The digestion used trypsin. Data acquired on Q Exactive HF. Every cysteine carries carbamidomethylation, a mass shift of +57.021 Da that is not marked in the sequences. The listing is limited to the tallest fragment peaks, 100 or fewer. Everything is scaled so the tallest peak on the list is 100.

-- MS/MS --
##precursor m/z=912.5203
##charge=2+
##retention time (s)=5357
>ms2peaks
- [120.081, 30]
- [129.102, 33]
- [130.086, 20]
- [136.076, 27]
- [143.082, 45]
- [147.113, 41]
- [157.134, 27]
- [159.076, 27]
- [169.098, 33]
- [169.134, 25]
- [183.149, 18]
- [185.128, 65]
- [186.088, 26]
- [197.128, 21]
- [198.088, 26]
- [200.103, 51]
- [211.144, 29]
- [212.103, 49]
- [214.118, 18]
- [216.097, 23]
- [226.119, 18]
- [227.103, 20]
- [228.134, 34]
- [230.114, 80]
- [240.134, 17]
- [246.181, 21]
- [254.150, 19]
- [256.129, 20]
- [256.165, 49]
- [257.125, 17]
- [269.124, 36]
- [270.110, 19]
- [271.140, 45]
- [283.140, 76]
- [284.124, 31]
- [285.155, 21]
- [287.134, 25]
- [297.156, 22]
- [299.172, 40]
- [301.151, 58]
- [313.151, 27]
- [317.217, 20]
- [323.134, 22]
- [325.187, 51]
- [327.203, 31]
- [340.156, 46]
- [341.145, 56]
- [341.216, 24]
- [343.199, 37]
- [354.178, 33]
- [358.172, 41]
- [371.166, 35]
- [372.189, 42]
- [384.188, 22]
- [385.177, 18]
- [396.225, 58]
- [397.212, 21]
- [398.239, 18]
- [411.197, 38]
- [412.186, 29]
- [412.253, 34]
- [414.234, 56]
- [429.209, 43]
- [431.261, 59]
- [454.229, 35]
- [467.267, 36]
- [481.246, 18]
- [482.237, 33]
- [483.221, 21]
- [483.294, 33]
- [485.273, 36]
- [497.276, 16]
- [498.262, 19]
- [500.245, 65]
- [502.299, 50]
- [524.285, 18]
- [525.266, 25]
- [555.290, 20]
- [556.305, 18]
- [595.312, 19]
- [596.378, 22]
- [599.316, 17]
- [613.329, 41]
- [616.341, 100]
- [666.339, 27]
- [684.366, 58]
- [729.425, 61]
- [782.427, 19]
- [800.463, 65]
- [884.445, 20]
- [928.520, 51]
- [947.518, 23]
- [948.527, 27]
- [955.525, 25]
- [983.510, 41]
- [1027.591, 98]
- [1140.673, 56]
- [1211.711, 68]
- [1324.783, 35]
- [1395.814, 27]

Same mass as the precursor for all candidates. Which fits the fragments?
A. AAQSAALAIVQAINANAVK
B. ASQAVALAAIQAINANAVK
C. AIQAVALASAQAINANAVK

AAQSAALAIVQAINANAVK, option A.

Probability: 0.99
Peak assignments:
  129.102 y1-H2O
  130.086 y1-NH3
  143.082 b2
  147.113 y1
  157.134 internal AL-CO
  159.076 internal SA
  185.128 internal AL
  186.088 internal NA
  198.088 internal QS-H2O
  200.103 internal AQ
  212.103 internal SAA-H2O
  216.097 internal QS
  228.134 internal VQ
  230.114 internal SAA
  246.181 y2
  256.165 internal AAL
  257.125 internal ANA
  269.124 internal AQS-H2O
  271.140 b3
  285.155 internal NAV
  287.134 internal AQS
  299.172 internal VQA
  317.217 y3
  327.203 internal AALA
  341.145 b4-NH3
  341.216 internal IVQ
  343.199 internal SAAL
  358.172 b4
  371.166 internal NANA
  411.197 b5-H2O
  412.186 b5-NH3
  412.253 internal AIVQ
  414.234 y4-NH3
  429.209 b5
  431.261 y4
  482.237 b6-H2O
  483.221 b6-NH3
  485.273 y5-NH3
  500.245 b6
  502.299 y5
  599.316 y6-NH3
  613.329 b7
  616.341 y6
  684.366 b8
  729.425 y7
  800.463 y8
  928.520 y9
  1027.591 y10
  1140.673 y11
  1211.711 y12
  1324.783 y13